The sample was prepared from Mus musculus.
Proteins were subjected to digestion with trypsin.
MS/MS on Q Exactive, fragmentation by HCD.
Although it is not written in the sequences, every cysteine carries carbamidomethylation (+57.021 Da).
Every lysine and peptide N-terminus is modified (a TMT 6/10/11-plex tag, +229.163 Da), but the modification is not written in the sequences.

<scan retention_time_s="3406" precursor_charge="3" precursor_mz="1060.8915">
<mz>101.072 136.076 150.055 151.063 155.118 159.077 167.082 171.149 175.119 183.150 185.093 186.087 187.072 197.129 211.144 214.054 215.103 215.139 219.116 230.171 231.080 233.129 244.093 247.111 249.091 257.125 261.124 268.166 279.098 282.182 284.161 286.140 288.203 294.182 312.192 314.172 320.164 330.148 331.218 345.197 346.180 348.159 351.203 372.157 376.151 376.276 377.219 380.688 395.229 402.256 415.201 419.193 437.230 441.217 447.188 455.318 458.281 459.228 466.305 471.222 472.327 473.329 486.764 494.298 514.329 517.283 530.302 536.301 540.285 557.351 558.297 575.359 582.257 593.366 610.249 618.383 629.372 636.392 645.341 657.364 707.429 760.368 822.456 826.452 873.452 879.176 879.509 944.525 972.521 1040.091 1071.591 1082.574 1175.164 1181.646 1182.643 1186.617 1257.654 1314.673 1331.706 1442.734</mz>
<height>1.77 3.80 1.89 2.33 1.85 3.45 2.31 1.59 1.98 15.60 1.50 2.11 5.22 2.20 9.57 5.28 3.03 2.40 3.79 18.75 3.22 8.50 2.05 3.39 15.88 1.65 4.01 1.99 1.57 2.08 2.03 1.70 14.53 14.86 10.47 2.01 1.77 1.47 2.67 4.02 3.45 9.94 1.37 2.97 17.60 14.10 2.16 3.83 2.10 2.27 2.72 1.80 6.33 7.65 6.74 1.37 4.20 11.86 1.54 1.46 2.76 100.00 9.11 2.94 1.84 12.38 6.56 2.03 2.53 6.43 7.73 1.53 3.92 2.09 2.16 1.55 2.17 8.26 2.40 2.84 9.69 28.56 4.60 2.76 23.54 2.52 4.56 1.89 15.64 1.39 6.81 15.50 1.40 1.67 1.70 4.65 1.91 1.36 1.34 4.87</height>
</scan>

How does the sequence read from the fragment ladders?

The 3+ precursor ion, m/z 1060.8915, has neutral mass 3179.653 Da.

y series, C-terminal end first, starting from the mass of water plus a proton (19.018):
y1 376.276: +357.258 = K(+229.16)
y2 473.329: +97.053 = P
y3 636.392: +163.063 = Y
y4 707.429: +71.037 = A
y5 822.456: +115.027 = D
y7 1082.574: +260.118 = a gap consistent with L/I + M(+15.99), or P + Y
y8 1181.646: +99.072 = V
MH+ - last y ion: 1999.01 = an open gap

b-ion ladder, read starting at the N-terminus, from a single proton (1.007):
b1 331.218: +330.211 = T with the terminal +229.16
b2 402.256: +71.038 = A
b3 517.283: +115.027 = D
b4 645.341: +128.058 = Q
b5 760.368: +115.027 = D
b6 873.452: +113.084 = L/I
b7 972.521: +99.069 = V
b8 1071.591: +99.070 = V
b9 1186.617: +115.026 = D
b10 1257.654: +71.037 = A
b11 1314.673: +57.019 = G
b12 1442.734: +128.061 = Q

Joining the ladders at b 1442.734 and y 1181.646: 557.29 = an open gap

So far the sequence reads TADQDLVVDAGQ<557.29>V<260.118>DAYPK, with masses in place of the unread parts. L = Leu or Ile.

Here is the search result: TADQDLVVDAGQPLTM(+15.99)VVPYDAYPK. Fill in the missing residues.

- PLTM(+15.99)V: calculated 557.288, observed 557.29
- PY: calculated 260.116, observed 260.118
Total: 3179.647 Da calculated, 3179.653 Da from the precursor.

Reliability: high
Peak annotations:
376.276,y(1)
473.329,y(2)
636.392,y(3)
707.429,y(4)
822.456,y(5)
1082.574,y(7)
1181.646,y(8)
331.218,b(1)
402.256,b(2)
517.283,b(3)
645.341,b(4)
760.368,b(5)
873.452,b(6)
972.521,b(7)
1071.591,b(8)
1186.617,b(9)
1257.654,b(10)
1314.673,b(11)
1442.734,b(12)
455.318,y(2)-H2O
618.383,y(3)-H2O
944.525,a(7)
159.077,internal AD-CO
183.150,internal PL-CO
186.087,internal GQ
187.072,internal AD
197.129,internal VP
211.144,internal PL
215.103,internal VD
215.139,internal LT
219.116,internal M(+15.99)V-CO
231.080,internal TM(+15.99)-H2O
233.129,internal PY-CO
244.093,internal DQ
247.111,internal M(+15.99)V
249.091,internal TM(+15.99)
257.125,internal AGQ
261.124,internal PY
279.098,internal YD
286.140,internal VDA
294.182,internal PLT-H2O
312.192,internal PLT
314.172,internal VVD
330.148,internal TM(+15.99)V-H2O
346.180,internal M(+15.99)VV
348.159,internal TM(+15.99)V
376.151,internal PYD
447.188,internal PYDA
459.228,internal PLTM(+15.99)
558.297,internal PLTM(+15.99)V
610.249,internal PYDAY
657.364,internal PLTM(+15.99)VV
101.072,imm(Q)
136.076,imm(Y)
230.171,whole tag
1182.643,y(8) iso1